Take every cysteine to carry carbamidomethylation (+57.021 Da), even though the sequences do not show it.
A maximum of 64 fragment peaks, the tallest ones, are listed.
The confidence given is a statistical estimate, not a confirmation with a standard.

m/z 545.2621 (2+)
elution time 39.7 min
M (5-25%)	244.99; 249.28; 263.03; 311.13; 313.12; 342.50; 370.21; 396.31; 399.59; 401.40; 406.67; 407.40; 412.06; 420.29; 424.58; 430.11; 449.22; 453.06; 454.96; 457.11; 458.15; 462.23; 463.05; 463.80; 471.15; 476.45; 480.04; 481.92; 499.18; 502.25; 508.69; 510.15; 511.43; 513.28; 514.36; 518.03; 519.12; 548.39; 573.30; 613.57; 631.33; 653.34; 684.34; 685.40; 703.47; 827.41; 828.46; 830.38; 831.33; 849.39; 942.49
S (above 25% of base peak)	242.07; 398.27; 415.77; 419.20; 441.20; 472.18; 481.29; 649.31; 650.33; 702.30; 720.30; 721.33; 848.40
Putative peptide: GAIQATERDE
Est. probability: 99%
PTMs: none
Formula: C43H72N14O19
Theoretical neutral mass: 1088.5098 Da
Matched intensity: 61%
Backbone bonds with an ion: 7 of 9
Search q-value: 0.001
From protein: Spermidine synthase (SPBC12C2.07c, Q09741)
Organism: Schizosaccharomyces pombe
Termini: one end was not made by the enzyme
Residues whose order the peaks leave open: G1-A2, T6-E7
Labelled peaks:
242.07	b3+
244.99	y2-H2O+
263.03	y2+
370.21	b4+
415.77	y7-H2O++
419.20	y3+
420.29	y3+ isotope
441.20	b5+
472.18	b9++ or y8-H2O++
481.29	y8++
631.33	y5-H2O+
649.31	y5+
650.33	y5+ isotope
653.34	b7-H2O+
702.30	y6-H2O+
703.47	y6-H2O+ isotope
720.30	y6+
721.33	y6+ isotope
827.41	b8+
828.46	b8+ isotope
830.38	y7-H2O+
848.40	y7+
849.39	y7+ isotope
942.49	b9+

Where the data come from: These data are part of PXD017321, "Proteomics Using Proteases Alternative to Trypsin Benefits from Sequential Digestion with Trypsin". The sample under study is from Schizosaccharomyces pombe OY26. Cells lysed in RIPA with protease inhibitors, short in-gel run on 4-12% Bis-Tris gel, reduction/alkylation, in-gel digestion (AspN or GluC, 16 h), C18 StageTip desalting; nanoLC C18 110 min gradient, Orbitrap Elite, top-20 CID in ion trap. Sample details: strain: oy26; material: whole cell lysate; extract: in-gel digest with GluC. The enzyme used for digestion was Glu-C. The fragmentation method was CID, and the measurements were made on LTQ Orbitrap Elite. Fragments were measured at unit resolution, so match them within 0.5 m/z.